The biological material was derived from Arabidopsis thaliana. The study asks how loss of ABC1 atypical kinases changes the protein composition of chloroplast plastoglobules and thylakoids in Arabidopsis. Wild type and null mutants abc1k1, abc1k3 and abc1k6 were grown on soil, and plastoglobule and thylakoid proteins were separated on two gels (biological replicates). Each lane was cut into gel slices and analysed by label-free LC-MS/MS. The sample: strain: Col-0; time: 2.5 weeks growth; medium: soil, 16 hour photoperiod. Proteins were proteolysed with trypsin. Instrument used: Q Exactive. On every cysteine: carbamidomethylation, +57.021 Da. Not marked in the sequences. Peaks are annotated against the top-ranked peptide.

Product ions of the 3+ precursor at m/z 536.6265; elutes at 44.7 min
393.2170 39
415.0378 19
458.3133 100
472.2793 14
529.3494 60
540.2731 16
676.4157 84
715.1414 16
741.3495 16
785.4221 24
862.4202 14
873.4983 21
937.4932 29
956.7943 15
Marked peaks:
- 458.3133: y4
- 529.3494: y5
- 676.4157: y6
- 937.4932: y9
- 785.4221: b8
- 873.4983: y9-CH4SO
- 393.2170: b4-H2O
Assignment: EPIAFLGGM(ox)FAGLLR - fairly high, 90%
Mods: oxidation on M9
Elemental formula: C75H118N18O19S
Explained intensity: 76%
Bonds covered: 5 of 14
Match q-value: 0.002
Protein match: UPF0426 protein At1g28150, chloroplastic (At1g28150, Q9FZ89)
Location: 64-78
Taxon: Arabidopsis thaliana
Order not shown by the fragments: E1-L6, G12-R15